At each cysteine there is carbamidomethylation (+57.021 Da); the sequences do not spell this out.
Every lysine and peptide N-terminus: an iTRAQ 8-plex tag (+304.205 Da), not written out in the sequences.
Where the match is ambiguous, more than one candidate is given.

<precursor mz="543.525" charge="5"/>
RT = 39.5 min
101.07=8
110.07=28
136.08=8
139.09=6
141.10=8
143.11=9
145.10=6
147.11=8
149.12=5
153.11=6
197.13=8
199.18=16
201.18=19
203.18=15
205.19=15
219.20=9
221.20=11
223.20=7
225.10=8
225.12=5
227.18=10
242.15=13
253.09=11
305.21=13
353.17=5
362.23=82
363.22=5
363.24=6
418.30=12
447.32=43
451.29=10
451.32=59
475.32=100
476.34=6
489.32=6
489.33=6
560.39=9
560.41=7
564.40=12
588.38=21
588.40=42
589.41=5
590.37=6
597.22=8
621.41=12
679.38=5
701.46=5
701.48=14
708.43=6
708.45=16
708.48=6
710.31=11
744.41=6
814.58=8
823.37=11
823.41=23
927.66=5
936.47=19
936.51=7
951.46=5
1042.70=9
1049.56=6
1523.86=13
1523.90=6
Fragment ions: 451.32 = y1, 564.40 = y2, 621.41 = y3, 708.45 = y4, 362.23 = b1, 475.32 = b2, 588.40 = b3, 701.48 = b4, 814.58 = b5, 927.66 = b6, 590.37 = b8^2+, 1523.86 = b11, 447.32 = a2, 560.41 = a3, 253.09 = int DH, 101.07 = Imm-Q, 110.07 = Imm-H, 305.21 = whole tag
Putative IDs: {"GLILLIDHSQELQLQSGLK": "almost certain, 99%"}
Chemical formula: C108[13C]14H209N31[15N]2O35; Calculated monoisotopic mass: 2712.5999 Da; Measured neutral mass: 2712.589 Da

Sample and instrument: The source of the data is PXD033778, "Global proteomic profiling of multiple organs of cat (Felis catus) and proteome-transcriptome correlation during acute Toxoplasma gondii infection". Material from Felis catus was analysed. Sample details: time: 7 days post-infection. The proteins underwent trypsin digestion. Mass spectrometer used: TripleTOF 5600.